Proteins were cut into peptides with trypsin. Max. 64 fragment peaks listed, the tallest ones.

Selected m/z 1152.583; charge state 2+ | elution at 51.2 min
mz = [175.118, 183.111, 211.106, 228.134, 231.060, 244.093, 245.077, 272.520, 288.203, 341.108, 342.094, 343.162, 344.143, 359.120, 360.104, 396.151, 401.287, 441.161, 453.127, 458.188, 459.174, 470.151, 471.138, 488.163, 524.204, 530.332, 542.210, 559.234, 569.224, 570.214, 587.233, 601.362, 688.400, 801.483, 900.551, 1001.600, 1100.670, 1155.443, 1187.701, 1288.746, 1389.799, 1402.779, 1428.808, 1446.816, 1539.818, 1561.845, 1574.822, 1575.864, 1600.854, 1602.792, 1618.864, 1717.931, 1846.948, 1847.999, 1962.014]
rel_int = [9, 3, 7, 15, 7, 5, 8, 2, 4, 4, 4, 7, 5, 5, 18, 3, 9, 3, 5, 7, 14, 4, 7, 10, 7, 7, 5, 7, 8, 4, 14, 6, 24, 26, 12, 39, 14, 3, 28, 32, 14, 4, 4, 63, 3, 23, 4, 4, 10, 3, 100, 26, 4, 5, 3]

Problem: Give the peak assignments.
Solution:
175.12	y1
211.11	b2-NH3
228.13	b2
231.06	internal DD
244.09	internal QD
245.08	internal DE
288.20	y2
342.09	internal DDE-H2O
343.16	b3
344.14	internal DEV
359.12	internal QDD
360.10	internal DDE
401.29	y3
441.16	b4-NH3
458.19	b4
459.17	internal DDEV
488.16	internal QDDE
530.33	y4
559.23	a5
569.22	b5-H2O
587.23	b5
601.36	y5
688.40	y6
801.48	y7
900.55	y8
1001.60	y9
1100.67	y10
1187.70	y11
1288.75	y12
1389.80	y13
1428.81	y14-H2O
1446.82	y14
1561.85	y15
1600.85	y16-H2O
1618.86	y16
1717.93	y17
1962.01	y19

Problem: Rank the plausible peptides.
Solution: VQDDEVGDGTTSVTVLSAELLR
Match probability: 99%

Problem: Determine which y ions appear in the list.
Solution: y1, y2, y3, y4, y5, y6, y7, y8, y9, y10, y11, y12, y13, y14, y15, y16, y17 and y19.

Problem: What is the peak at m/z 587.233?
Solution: Ion b5 is the peak at m/z 587.233: the first 5 residues (VQDDE), charge 1+.